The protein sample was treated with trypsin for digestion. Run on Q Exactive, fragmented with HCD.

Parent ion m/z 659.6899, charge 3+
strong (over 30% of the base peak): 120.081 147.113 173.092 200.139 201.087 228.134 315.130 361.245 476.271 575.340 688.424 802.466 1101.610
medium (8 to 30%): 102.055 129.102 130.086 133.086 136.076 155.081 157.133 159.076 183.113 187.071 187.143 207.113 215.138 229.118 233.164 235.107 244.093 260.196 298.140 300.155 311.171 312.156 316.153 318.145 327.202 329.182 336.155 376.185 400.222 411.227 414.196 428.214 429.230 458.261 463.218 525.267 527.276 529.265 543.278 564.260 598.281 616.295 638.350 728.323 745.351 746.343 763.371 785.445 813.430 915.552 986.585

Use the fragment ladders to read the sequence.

The precursor ion at m/z 659.6899 carries charge 3+, so its neutral mass is 1976.048 Da.

We read the y series from the C-terminus, starting from water plus a proton (19.018):
y1 147.113: +128.095 = K
y2 260.196: +113.083 = L/I
y3 361.245: +101.049 = T
y4 476.271: +115.026 = D
y5 575.340: +99.069 = V
y6 688.424: +113.084 = L/I
y7 802.466: +114.042 = N
y8 915.552: +113.086 = L/I
y9 986.585: +71.033 = A
y10 1101.610: +115.025 = D
Delta (MH+ - last y): 875.45 = a gap, left open

b ladder, read from the N-terminal end, beginning with a proton (1.007):
b2 201.087: +200.080 = a gap consistent with A + E, or C + P
b3 315.130: +114.043 = N
b4 428.214: +113.084 = L/I
b5 529.265: +101.051 = T
b6 616.295: +87.030 = S

Between the cleavages of b 616.295 and y 1101.610, by the precursor mass: 260.16 = a gap consistent with F + L/I

Result: [200.080 Da]NLTS[260.16 Da]DALNLVDTLK, incomplete where a mass is shown. L stands for leucine or isoleucine, which have the same mass.

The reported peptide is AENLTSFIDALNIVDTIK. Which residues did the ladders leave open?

AE accounts for the 200.080 gap (calc. 200.080).
FI accounts for the 260.16 gap (calc. 260.152).
The peptide's calculated mass is 1976.047 Da.

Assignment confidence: 99%
Marked peaks: 102.055: imm E; 120.081: imm F; 129.102: y1-H2O; 130.086: y1-NH3; 147.113: y1; 159.076: int DA-CO; 173.092: a2; 187.071: int DA; 187.143: int LT-CO; 200.139: int NL-CO; 201.087: b2; 207.113: int SF-CO; 215.138: int LT; 228.134: int NL; 229.118: int ID; 235.107: int SF; 244.093: int EN; 260.196: y2; 298.140: int VDT-H2O; 300.155: int IDA; 311.171: int NLT-H2O; 315.130: b3; 316.153: int VDT; 318.145: int TSF-H2O; 327.202: int NIV; 329.182: int NLT; 336.155: int TSF; 361.245: y3; 376.185: int FID; 400.222: a4; 414.196: int DALN; 428.214: b4; 458.261: y4-H2O; 463.218: int SFID; 476.271: y4; 529.265: b5; 575.340: y5; 598.281: b6-H2O; 616.295: b6; 688.424: y6; 745.351: b7-H2O; 785.445: y7-NH3; 802.466: y7; 915.552: y8; 986.585: y9; 1101.610: y10